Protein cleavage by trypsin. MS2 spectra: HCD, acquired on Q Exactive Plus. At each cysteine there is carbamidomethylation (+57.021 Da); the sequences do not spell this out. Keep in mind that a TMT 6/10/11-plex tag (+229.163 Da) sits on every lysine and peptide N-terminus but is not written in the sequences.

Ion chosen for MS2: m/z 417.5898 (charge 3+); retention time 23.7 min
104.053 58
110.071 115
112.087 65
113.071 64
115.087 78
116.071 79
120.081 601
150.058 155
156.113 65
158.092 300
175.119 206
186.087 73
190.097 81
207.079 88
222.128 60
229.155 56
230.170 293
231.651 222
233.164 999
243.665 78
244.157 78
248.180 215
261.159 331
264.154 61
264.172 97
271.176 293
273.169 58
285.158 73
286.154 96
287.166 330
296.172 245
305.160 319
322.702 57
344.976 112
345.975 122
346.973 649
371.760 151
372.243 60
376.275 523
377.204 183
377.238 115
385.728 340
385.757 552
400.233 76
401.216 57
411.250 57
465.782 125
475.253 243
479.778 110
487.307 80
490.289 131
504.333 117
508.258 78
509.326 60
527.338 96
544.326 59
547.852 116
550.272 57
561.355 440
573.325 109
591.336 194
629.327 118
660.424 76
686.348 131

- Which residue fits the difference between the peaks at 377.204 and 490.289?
  The peaks are 113.085 apart, matching leucine or isoleucine (L/I) with residue mass 113.084.

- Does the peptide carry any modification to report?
  Yes. Mods: oxidation on M1.

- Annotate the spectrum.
  376.275 y1; 561.355 y3; 230.170 cleaved tag; 591.336 b3; 377.204 b1; 490.289 b2; 504.333 y2; 573.325 b3-H2O; 527.338 b3-CH4SO; 487.307 y2-NH3; 244.157 y2-NH3 2+; 660.424 y4; 544.326 y3-NH3; 104.053 Imm-M

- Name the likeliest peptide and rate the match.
  M[Oxidation]ITVGQK
Posterior probability: 99%

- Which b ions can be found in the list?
  b1, b2 and b3.